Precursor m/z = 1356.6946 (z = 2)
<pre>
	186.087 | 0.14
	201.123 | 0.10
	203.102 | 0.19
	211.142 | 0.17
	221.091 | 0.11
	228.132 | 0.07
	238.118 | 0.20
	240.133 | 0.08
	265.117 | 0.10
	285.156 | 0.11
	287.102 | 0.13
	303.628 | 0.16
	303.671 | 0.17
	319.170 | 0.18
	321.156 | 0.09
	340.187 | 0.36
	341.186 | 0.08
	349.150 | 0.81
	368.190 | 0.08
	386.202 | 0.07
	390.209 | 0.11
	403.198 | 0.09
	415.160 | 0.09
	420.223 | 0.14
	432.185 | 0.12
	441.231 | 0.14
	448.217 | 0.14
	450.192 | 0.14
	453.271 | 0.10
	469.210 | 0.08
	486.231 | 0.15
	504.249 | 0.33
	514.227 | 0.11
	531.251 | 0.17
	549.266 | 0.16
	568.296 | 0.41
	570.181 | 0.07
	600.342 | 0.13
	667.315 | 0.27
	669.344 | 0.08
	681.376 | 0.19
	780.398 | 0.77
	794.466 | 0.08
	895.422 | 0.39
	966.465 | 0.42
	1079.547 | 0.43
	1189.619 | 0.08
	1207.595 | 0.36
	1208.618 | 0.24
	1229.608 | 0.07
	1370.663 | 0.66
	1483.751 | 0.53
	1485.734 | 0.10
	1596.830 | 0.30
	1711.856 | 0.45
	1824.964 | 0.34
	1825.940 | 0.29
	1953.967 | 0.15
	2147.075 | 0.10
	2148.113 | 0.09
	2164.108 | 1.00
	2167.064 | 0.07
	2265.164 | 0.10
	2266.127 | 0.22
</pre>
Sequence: YGQVTPLEIDILYQLADLYNASGR (0.99)
Theoretical neutral mass: 2711.3806 Da
Error: -2.2 ppm
Matched intensity: 75%
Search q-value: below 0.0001
Protein: Electrogenic aspartate/glutamate antiporter SLC25A12, mitochondrial (SLC25A12, O75746)
Location: 260-283
Protein's organism: Homo sapiens
Neutral mass: 2711.375 Da
Ions assigned: y19 (2164.11), b3 (349.15), y7 (780.40), y12 (1370.66), y13 (1483.75), y15 (1711.86), y10 (1079.55), y9 (966.47), internal-PLEID (568.30), y8 (895.42), internal-PLE (340.19), y11 (1207.60), y16 (1824.96), y5 (504.25), y14 (1596.83), y6 (667.32), internal-PLEIDI (681.38), y3 (319.17), internal-PL (211.14), b5-18 (531.25), b5 (549.27), y17 (1953.97), internal-GQ (186.09), a4 (420.22), internal-TPLE (441.23), b4 (448.22), internal-GQV (285.16), b2 (221.09), y4 (390.21), internal-PLEI (453.27), internal-VT (201.12), y20 (2265.16), y19-17 (2147.08), a3 (321.16), internal-QV (228.13), internal-GQVT (386.20)

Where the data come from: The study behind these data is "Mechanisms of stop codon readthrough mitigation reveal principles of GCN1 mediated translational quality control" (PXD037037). The study's record names Caenorhabditis elegans and Homo sapiens. Cleaved with trypsin. Fragment spectra were generated by HCD and measured on Q Exactive HF.